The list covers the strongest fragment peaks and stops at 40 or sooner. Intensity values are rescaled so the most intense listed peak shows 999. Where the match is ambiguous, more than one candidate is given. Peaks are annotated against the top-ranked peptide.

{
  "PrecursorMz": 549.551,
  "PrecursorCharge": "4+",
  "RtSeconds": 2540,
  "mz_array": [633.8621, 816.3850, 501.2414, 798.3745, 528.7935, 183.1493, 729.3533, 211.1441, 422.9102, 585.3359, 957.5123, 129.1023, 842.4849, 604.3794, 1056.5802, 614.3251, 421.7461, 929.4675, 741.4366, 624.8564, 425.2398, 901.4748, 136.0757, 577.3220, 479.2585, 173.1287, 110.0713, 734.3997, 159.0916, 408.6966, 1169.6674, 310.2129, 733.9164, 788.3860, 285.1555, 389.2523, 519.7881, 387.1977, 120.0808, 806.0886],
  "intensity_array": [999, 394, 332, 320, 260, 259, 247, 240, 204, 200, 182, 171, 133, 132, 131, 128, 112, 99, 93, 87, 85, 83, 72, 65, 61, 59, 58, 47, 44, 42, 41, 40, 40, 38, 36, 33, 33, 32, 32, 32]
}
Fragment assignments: y3+ +RTL 389.2523, y5+ +SK 604.3794, y6+ +H 741.4366, y7+ +T 842.4849, y7++ 421.7461, y8+ +D 957.5123, y8++ 479.2585, y9+ +V 1056.5802, y9++ 528.7935, y10+ +L 1169.6674, y10++ 585.3359, y11++ +P 633.8621, y11+++ 422.9102, y13++ +SL 733.9164, b3+ +RET 387.1977, b4+ +N 501.2414, b5+ +L 614.3251, b6+ +D 729.3533, b7+ +S 816.3850, b7++ 408.6966, b8+ +L 929.4675, y9-H2O++ 519.7881, y11-H2O++ 624.8564, b7-H2O+ 798.3745, a7+ 788.3860, a8+ 901.4748, LP-CO internal 183.1493, LP internal 211.1441, PLV internal 310.2129, PLVD internal 425.2398, imm(H) 110.0713
Candidate peptides: {"RETNLDSLPLVDTHSKRTL": "99%"}
Theoretical neutral mass: 2194.1706 Da; Cleavages seen: 13 of 18; Protein match: Vimentin (VIM, P08670); Protein's organism: Homo sapiens; Order not shown by the fragments: R1-T3, S15-K16, R17-L19

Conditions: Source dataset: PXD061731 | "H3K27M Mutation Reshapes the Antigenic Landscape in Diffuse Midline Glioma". Derived from Homo sapiens. Experimental condition: strain: BT245; material: cells; genotype: H3K27M knockout (mutant H3F3A allele disrupted); health: diffuse midline glioma, H3K27-altered; treatment: untreated; medium: tumour stem medium; extract: HLA class I immunoprecipitation (W6/32). Keep in mind that nobody digested this sample with a protease before measuring it. Acquired on Orbitrap Exploris 480 with HCD.